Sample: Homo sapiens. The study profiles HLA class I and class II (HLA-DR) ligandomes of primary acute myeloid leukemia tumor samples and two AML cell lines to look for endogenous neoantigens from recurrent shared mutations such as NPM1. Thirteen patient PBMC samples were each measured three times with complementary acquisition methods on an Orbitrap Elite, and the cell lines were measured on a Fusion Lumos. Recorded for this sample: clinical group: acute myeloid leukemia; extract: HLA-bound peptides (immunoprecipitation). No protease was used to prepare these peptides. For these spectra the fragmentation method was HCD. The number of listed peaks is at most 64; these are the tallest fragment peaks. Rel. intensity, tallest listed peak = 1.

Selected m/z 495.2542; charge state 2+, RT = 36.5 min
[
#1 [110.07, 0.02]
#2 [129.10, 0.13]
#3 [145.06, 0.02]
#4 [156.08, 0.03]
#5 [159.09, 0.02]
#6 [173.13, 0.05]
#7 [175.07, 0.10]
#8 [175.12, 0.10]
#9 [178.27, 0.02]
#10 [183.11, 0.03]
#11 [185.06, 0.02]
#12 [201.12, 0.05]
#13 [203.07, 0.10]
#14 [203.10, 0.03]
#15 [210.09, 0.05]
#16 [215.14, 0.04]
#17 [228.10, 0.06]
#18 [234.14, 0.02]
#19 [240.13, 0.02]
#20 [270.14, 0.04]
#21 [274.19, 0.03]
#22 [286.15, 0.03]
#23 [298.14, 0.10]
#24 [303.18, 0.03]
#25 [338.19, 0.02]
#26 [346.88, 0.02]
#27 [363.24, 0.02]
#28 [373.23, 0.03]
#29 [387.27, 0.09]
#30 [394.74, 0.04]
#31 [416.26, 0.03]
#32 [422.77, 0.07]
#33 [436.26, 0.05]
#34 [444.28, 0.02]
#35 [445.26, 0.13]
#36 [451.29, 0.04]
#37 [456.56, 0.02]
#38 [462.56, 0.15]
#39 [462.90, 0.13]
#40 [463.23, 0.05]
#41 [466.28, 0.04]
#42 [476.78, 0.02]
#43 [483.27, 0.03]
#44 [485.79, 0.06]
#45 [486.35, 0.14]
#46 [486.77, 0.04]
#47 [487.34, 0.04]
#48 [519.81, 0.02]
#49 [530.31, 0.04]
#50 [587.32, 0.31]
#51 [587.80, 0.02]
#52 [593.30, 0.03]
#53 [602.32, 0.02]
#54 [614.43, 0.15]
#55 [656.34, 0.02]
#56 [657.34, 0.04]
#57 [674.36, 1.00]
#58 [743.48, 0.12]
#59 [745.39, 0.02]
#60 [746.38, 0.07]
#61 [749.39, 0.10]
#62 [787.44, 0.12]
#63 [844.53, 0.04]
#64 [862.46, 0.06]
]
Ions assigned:
- y1 +R, 175.12
- y2 +Q, 303.18
- y3 +L, 416.26
- y4 +N, 530.31
- y5 +G, 587.32
- y6 +S, 674.36
- y7 +I, 787.44
- b2 +DS, 203.07
- y2-NH3, 286.15
- y6-H2O, 656.34
- y6-NH3, 657.34
- b2-H2O, 185.06
- b3-H2O, 298.14
- a2, 175.07
- int. SG, 145.06
- int. SI-CO, 173.13
- int. SI-H2O, 183.11
- int. SI, 201.12
Likeliest peptide: DSISGNLQR (99%)
Modifications: none | Chemical formula: C39H68N14O16 | Calculated mass: 988.4938 Da | Protein match: EMILIN-2 (EMILIN2, Q9BXX0) | Residues: 717-725